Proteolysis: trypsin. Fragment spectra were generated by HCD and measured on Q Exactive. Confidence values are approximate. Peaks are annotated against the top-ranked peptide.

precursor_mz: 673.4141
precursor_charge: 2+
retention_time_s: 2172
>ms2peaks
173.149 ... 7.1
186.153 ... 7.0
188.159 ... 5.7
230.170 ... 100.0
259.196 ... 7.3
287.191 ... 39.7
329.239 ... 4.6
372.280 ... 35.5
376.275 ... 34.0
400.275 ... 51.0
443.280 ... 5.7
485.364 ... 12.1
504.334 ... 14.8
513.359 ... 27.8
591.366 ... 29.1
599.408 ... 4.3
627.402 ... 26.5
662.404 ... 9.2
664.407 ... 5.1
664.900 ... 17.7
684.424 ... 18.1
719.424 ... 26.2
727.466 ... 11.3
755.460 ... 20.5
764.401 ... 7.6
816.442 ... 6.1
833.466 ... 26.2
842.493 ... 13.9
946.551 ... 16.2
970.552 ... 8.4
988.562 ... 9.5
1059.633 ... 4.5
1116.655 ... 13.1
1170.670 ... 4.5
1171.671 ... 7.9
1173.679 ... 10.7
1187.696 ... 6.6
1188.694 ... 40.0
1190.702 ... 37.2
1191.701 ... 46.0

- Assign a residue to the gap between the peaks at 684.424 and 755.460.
  gap=71.036; residue=alanine (A); residue mass=71.037

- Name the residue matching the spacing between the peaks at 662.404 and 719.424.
  The gap is 57.020, which matches glycine (G), residue mass 57.021.

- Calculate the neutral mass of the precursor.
  1344.814 Da, which is the difference m/z − 1.00728 multiplied by 2.

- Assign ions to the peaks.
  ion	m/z
intact tag	230.170
a1	259.196
b1	287.191
a2	372.280
y1	376.275
b2	400.275
a3	485.364
y2	504.334
b3	513.359
y3	591.366
a4	599.408
b4	627.402
y4	662.404
prec-18(2+)	664.407
prec-17(2+)	664.900
b5	684.424
y5	719.424
a6	727.466
b6	755.460
y6-17	816.442
y6	833.466
b7	842.493
y7	946.551
b8	970.552
y8	1059.633

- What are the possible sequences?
  (+229.16)-GLLNGASQK(+229.16) (very high)

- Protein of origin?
  Splicing factor 3B subunit 3 (Sf3b3, E9PT66), residues 1080 to 1088; number of other genes with the same peptide: 1.

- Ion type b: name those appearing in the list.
  b1, b2, b3, b4, b5, b6, b7 and b8.

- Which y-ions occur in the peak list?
  y1, y2, y3, y4, y5, y6, y7 and y8.